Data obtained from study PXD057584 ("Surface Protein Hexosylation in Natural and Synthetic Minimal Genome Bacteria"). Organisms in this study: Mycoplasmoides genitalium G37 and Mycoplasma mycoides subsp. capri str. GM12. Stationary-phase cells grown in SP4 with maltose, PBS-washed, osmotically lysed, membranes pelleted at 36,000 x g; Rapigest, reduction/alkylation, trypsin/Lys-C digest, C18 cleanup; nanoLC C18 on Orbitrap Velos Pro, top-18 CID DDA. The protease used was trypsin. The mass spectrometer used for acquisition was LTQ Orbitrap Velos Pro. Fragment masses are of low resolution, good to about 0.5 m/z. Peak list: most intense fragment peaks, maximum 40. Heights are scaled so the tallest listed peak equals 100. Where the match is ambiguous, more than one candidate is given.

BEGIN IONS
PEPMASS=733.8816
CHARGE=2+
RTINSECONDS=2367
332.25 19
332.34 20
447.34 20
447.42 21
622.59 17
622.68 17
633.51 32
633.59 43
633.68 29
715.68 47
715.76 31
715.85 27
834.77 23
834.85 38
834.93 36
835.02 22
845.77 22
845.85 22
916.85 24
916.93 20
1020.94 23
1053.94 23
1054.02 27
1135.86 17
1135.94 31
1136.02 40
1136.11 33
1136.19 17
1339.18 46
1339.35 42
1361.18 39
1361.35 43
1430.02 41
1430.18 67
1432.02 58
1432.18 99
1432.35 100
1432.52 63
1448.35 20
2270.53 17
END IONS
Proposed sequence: KGDIHALVGEN[Deamidated]GAGK
Est. probability: 0.25
Observed mass: 1465.749 Da
Matched peaks: 715.68 -> y8-NH3 | 633.59 -> y7 | 1136.02 -> b11 | 834.85 -> b8 | 1054.02 -> y11 | 916.85 -> y10 | 1020.94 -> b10 | 845.77 -> y9 | 447.42 -> y5 | 332.34 -> y4 | 622.59 -> b6